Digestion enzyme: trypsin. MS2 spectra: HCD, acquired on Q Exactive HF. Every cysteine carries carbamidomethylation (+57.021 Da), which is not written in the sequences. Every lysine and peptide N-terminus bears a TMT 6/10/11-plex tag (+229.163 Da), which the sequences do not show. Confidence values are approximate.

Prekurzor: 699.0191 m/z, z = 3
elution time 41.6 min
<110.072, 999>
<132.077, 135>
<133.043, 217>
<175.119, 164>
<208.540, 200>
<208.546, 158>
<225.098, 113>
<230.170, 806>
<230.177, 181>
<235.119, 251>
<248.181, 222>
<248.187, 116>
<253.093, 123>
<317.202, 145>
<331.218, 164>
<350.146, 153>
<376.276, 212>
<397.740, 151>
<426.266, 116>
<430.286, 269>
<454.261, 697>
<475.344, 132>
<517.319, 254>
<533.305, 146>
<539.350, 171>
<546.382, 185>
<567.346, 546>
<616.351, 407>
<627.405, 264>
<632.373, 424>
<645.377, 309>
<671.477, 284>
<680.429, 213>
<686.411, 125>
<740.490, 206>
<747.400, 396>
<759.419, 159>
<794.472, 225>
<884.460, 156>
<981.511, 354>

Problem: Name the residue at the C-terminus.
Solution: That is arginine (R).

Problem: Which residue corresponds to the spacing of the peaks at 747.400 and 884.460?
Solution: Observed difference: 137.060. Matching residue: histidine (H). Residue mass: 137.059.

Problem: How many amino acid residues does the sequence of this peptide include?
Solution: Residues: 16.

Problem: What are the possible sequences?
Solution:
1) SHLLNCCPHDVLSGTR (99%)

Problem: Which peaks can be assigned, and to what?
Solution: 110.072 = imm. H, 133.043 = imm. C(cam), 175.119 = y1, 225.098 = int HD-CO, 230.170 = cleaved tag, 235.119 = int PH, 253.093 = int HD, 317.202 = b1, 350.146 = int PHD, 397.740 = b5++, 426.266 = a2, 454.261 = b2, 533.305 = y5, 539.350 = a3, 567.346 = b3, 632.373 = y6, 680.429 = b4, 747.400 = y7, 794.472 = b5, 884.460 = y8, 981.511 = y9

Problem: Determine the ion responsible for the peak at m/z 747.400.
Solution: The peak at m/z 747.400 belongs to y7, i.e. the last 7 residues (DVLSGTR), charge 1+.

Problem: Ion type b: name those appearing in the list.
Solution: b1, b2, b3, b4 and b5.

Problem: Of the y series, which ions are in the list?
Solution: y1, y5, y6, y7, y8 and y9.